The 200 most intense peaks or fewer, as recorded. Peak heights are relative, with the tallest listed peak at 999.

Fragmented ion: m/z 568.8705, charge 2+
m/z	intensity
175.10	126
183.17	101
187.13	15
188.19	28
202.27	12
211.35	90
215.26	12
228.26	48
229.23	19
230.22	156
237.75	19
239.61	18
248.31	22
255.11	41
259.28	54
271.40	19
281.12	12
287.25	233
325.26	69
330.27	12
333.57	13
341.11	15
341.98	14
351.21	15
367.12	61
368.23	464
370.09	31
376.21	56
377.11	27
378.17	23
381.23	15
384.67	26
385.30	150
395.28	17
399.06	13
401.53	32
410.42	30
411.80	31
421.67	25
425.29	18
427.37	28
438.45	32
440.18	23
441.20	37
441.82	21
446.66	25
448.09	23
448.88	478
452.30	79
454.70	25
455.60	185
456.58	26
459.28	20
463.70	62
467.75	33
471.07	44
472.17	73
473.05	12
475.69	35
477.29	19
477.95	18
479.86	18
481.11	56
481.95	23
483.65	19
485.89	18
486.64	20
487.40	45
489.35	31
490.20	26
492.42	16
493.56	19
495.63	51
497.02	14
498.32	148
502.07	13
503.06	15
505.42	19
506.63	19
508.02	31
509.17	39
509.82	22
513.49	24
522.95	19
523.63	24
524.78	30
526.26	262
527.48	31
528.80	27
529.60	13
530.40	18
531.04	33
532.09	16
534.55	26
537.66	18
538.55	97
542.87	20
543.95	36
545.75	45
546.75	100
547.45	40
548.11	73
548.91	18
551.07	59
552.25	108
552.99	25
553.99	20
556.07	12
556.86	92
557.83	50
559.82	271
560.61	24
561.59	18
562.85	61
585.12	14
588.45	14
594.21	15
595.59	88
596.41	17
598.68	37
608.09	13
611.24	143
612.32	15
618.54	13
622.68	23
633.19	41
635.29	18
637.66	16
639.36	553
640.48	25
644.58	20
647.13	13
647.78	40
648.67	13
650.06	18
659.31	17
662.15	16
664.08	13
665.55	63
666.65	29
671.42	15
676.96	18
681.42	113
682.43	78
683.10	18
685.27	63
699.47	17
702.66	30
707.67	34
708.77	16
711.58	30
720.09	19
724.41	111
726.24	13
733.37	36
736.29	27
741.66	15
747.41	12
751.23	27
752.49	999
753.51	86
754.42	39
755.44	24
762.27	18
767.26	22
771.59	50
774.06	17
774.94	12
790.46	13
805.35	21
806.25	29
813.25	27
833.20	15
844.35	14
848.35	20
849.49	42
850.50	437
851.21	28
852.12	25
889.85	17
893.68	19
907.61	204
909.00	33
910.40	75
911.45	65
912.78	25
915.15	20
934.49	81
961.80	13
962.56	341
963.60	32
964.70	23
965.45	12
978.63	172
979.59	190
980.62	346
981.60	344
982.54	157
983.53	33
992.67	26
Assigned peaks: y1 at 175.10, y3 at 385.30, y4 at 498.32, y7 at 753.51, y8 at 850.50, b1 at 287.25, b4 at 526.26, b5 at 639.36, b6 at 752.49, b7 at 849.49, b8 at 962.56, y3-NH3 at 368.23, prec-H2O^2 at 559.82, b5 13C at 640.48, y7 13C at 754.42, b8 13C at 963.60
Shortlist:
1. (tmt)-GPAALLPLR	almost certain
Modified residues: a TMT 6/10/11-plex tag on the N-terminus; Calculated monoisotopic mass: 1135.7280 Da; Precursor mass error: -1.4 ppm; Matched intensity: 35%; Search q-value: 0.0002; Protein match: RRM domain-containing protein (PAPYR_1547, A0ABQ8UUV6); Organism: Paratrimastix pyriformis; Stretches of unproven order: none

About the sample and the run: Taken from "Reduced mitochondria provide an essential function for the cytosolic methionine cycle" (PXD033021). The specimen is from Paratrimastix pyriformis. Sample conditions: material: cells; tmt channels: differential centrifugation subcellular fractions (LOPIT). Enzymatic digestion was performed using trypsin. Fragmentation was carried out by CID, with Orbitrap Fusion as the instrument. Fragment masses are of low resolution, good to about 0.5 m/z.